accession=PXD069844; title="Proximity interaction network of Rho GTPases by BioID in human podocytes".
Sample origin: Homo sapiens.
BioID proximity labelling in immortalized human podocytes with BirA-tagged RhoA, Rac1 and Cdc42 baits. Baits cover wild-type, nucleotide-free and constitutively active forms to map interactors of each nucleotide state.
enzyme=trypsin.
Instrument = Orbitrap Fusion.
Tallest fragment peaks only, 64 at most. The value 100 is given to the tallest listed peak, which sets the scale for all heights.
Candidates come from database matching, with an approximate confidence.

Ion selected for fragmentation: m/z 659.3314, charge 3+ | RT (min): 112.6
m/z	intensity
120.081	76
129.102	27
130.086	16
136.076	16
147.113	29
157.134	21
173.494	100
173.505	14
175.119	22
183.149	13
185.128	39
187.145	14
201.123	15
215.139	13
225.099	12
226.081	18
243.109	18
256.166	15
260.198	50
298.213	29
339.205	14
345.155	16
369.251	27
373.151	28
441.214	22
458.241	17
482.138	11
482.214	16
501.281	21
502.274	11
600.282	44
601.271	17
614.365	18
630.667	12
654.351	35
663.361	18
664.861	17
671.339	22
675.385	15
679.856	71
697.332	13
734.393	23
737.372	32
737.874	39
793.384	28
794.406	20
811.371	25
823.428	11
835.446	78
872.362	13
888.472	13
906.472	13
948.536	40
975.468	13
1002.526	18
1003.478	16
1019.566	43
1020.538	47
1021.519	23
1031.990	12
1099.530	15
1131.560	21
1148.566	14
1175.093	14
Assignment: QNFIDPLQNLC[Carboxymethyl]EKDLK (0.99)
PTMs: carboxymethylation on C11; Formula: C86H138N22O29S; Precursor error: +0.1 ppm; Intensity explained: 38%; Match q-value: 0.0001; Protein match: Endophilin-A2 (SH3GL1, Q99961); Residues: 137-152; Taxon: Homo sapiens; Neutral mass: 1974.972 Da; Stretches of unproven order: Q1-N2, F3-I4, P6-L7, Q8-N9, C11-D14
Interpreted peaks:
* 120.08 = F immonium
* 129.10 = y1-H2O
* 130.09 = y1-NH3
* 147.11 = y1
* 225.10 = b2-H2O
* 226.08 = b2-NH3
* 243.11 = b2
* 260.20 = y2
* 339.21 = int. PLQ
* 373.15 = b3-NH3
* 600.28 = b5-H2O
* 601.27 = b5-NH3
* 671.34 = y11-NH3(2+)
* 679.86 = y11(2+)
* 697.33 = b6-H2O
* 737.37 = y12(2+)
* 737.87 = y12(2+) M+1
* 793.38 = y6
* 906.47 = y7
* 1003.48 = y8-NH3
* 1148.57 = y9